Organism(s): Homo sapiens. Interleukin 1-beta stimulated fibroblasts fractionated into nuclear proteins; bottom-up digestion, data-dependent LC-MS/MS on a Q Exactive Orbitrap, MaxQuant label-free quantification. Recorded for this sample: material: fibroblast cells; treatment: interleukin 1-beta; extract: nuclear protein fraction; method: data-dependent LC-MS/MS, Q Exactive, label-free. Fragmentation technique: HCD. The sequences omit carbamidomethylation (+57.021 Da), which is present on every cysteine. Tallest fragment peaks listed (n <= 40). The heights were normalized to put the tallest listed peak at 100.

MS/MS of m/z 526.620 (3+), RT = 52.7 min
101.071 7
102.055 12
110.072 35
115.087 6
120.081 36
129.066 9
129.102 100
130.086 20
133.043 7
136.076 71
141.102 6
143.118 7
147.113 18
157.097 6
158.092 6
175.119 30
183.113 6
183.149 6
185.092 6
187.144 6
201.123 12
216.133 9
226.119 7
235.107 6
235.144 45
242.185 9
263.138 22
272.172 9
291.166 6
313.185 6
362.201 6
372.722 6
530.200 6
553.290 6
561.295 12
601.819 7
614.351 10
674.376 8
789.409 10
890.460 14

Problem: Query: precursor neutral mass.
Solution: A neutral mass of 1576.838 Da follows from (m/z − 1.00728) × 3.

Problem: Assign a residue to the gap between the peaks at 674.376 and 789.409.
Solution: The residue mass of aspartate (D) is 115.027, which matches the gap of 115.033.

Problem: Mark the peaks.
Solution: 147.113 -> y1, 291.166 -> y3, 362.201 -> y4, 561.295 -> y7, 674.376 -> y8, 789.409 -> y9, 890.460 -> y10, 553.290 -> y12^2, 601.819 -> y13^2, 263.138 -> b2, 129.102 -> y1-H2O, 130.086 -> y1-NH3, 216.133 -> y2-H2O, 235.144 -> a2, 101.071 -> internal GA-CO, 129.066 -> internal GA, 157.097 -> internal PS-CO, 185.092 -> internal PS, 313.185 -> internal PSK, 136.076 -> imm(Y)

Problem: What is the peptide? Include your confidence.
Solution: VYIPSKTDLGAAAGSK
How sure: strong, 90%
Also possible: none

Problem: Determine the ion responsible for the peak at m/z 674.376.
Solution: Peak m/z 674.376 -> y8: the last 8 residues (LGAAAGSK), charge 1+.